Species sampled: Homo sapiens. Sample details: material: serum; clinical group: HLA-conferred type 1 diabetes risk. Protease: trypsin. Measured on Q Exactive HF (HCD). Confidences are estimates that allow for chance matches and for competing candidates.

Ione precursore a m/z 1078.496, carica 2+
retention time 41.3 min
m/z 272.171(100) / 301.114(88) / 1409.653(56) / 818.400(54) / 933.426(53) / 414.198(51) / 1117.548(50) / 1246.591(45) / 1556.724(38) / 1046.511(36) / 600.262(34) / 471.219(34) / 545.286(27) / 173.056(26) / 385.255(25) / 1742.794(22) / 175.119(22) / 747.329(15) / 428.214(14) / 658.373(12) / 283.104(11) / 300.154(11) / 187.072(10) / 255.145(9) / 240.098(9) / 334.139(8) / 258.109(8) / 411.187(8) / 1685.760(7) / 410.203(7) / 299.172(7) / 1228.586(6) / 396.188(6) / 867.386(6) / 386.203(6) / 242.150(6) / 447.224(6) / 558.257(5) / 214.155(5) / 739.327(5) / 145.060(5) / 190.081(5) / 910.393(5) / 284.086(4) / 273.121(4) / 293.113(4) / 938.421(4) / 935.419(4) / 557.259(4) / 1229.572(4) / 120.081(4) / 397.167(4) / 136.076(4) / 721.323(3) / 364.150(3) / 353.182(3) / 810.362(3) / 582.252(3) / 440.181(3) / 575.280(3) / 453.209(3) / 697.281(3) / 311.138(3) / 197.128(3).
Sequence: [Carbamyl]-EQLGEFYEALDC[Carbamidomethyl]LC[Carbamidomethyl]IPR - 0.90
Chemical formula: C93H142N24O31S2 | Monoisotopic mass: 2154.9714 Da | Share of listed intensity explained: 92% | Cleavages seen: 16 of 16 | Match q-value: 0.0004 | Measured neutral mass: 2154.977 Da | Stretches of unproven order: none
Matched peaks: 175.119 (y1), 272.171 (y2), 385.255 (y3), 545.286 (y4), 658.373 (y5), 818.400 (y6), 933.426 (y7), 1046.511 (y8), 1117.548 (y9), 1246.591 (y10), 1409.653 (y11), 1556.724 (y12), 1685.760 (y13), 1742.794 (y14), 173.056 (b1), 301.114 (b2), 414.198 (b3), 471.219 (b4), 600.262 (b5), 747.329 (b6), 910.393 (b7), 255.145 (y2-NH3), 1228.586 (y10-H2O), 1229.572 (y10-NH3), 283.104 (b2-H2O), 284.086 (b2-NH3), 396.188 (b3-H2O), 397.167 (b3-NH3), 453.209 (b4-H2O), 582.252 (b5-H2O), 145.060 (a1), 273.121 (a2), 386.203 (a3), 187.072 (int(GE)), 214.155 (int(QL-CO)), 242.150 (int(QL)), 293.113 (int(YE)), 299.172 (int(QLG)), 300.154 (int(LGE)), 311.138 (int(FY)), 334.139 (int(GEF)), 364.150 (int(YEA)), 428.214 (int(QLGE)), 440.181 (int(EFY)), 447.224 (int(LGEF)), 120.081 (imm(F)), 136.076 (imm(Y))